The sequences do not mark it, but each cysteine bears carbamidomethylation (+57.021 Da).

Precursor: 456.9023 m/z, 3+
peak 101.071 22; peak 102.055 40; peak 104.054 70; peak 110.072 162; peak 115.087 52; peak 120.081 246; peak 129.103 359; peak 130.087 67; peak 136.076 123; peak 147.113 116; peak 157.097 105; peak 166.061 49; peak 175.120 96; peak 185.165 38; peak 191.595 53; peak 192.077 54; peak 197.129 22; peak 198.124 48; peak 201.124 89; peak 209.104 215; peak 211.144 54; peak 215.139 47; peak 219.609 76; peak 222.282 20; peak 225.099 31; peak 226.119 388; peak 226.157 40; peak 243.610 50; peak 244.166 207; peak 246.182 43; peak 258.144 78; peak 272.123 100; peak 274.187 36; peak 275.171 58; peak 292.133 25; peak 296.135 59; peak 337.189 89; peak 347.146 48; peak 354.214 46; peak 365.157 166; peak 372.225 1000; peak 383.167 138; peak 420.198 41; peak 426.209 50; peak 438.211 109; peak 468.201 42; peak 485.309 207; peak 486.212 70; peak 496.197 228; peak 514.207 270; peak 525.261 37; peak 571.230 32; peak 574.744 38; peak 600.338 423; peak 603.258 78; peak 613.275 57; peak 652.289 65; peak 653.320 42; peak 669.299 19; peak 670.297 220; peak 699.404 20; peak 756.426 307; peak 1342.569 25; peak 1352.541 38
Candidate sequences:
  AHSSMVGVDLPQK	0.99
Modifications: none; Elemental formula: C58H97N17O19S; Theoretical neutral mass: 1367.6867 Da; Error: -1.2 ppm; Share of listed intensity explained: 71%; Bonds covered: 11 of 12; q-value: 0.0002; Protein's organism: Sordaria macrospora; Precursor neutral mass: 1367.685 Da
Peak assignments: 101.07 imm(Q) | 104.05 imm(M) | 110.07 imm(H) | 129.10 y1-H2O | 130.09 y1-NH3 | 147.11 y1 | 157.10 internal VG | 198.12 internal PQ-CO | 209.10 b2 | 211.14 internal LP | 225.10 internal HS | 226.12 internal PQ | 258.14 y2-NH3 | 272.12 internal GVD | 275.17 y2 | 296.14 b3 | 354.21 y3-H2O | 365.16 b4-H2O | 372.23 y3 | 383.17 b4 | 485.31 y4 | 486.21 a5 | 496.20 b5-H2O | 514.21 b5 | 600.34 y5 | 613.28 b6 | 652.29 b7-H2O | 670.30 b7 | 699.40 y6 | 756.43 y7

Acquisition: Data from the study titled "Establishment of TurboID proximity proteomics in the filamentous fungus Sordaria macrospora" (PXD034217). The specimen is from Sordaria macrospora. Experimental condition: material: mycelium; medium: Sordaria Westergaard's medium with 50 nM biotin and 40 mg/L arginine; time: 4 days growth; treatment: biotin boost 10 µM, 30 min; extract: biotin affinity purification (Strep-Tactin). The proteins were cleaved with trypsin. The peptides were measured on Q Exactive HF. Charge deconvolution was applied to those fragments whose charge was readable.